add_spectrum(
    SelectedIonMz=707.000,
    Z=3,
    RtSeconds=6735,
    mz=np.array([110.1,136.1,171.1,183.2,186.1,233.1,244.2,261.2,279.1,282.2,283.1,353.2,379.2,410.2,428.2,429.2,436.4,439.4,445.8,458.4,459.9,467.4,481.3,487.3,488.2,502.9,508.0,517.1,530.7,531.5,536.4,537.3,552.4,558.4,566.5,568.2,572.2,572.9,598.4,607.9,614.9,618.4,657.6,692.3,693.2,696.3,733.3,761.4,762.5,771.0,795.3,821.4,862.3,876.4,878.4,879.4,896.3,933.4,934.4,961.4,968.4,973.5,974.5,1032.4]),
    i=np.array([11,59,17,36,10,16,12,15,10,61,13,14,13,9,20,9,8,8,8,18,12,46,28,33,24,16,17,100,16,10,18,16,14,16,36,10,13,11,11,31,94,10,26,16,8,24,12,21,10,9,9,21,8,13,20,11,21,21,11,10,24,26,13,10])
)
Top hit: FAC(cam)LSPGYYSPDYGIPSPK, toss-up, 50%; or FAC(cam)LSPGYYSPDYGLPSPK, toss-up, 50%
These differ only by I and L, which have the same mass.
Neutral mass: 2117.978 Da
Peak annotations for the first candidate: 244.2 = y2; 428.2 = y4; 598.4 = y6; 761.4 = y7; 876.4 = y8; 973.5 = y9; 487.3 = y9++; 771.0 = y14++; 379.2 = b3; 733.3 = b7; 896.3 = b8; 410.2 = y4-H2O; 878.4 = b8-H2O; 530.7 = y10++ or b9++; 136.1 = imm. Y; 762.5 = y7 13C; 879.4 = b8-H2O 13C; 974.5 = y9 13C

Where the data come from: Sampled organism(s): Mus musculus. Conditions of this sample: material: cells; treatment: bait: wild-type EGFP-ANKRD11. The enzyme used for digestion was trypsin. Tandem mass spectra were obtained by HCD. Fragment masses are of low resolution, good to about 0.5 m/z.